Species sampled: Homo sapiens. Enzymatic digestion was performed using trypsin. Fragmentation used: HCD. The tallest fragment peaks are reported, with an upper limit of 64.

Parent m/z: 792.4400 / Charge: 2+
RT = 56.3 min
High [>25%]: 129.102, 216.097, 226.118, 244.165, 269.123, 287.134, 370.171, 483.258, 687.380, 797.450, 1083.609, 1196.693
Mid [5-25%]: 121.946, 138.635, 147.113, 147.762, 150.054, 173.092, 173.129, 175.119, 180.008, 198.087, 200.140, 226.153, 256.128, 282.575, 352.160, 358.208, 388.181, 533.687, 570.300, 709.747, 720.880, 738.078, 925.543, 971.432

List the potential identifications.
[+43.0058]-ATATISAKPQITNPK - 0.99

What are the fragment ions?
129.102 y1-H2O | 147.113 y1 | 173.092 internal-TA | 198.087 b2-H2O | 200.140 internal-AK | 216.097 b2 | 226.118 internal-PQ | 226.153 y2-H2O | 244.165 y2 | 269.123 b3-H2O | 287.134 b3 | 358.208 y3 | 370.171 b4-H2O | 388.181 b4 | 483.258 b5-H2O | 797.450 y7 | 925.543 y8 | 1083.609 y10 | 1196.693 y11

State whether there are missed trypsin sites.
Zero.

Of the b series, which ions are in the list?
b2, b3 and b4.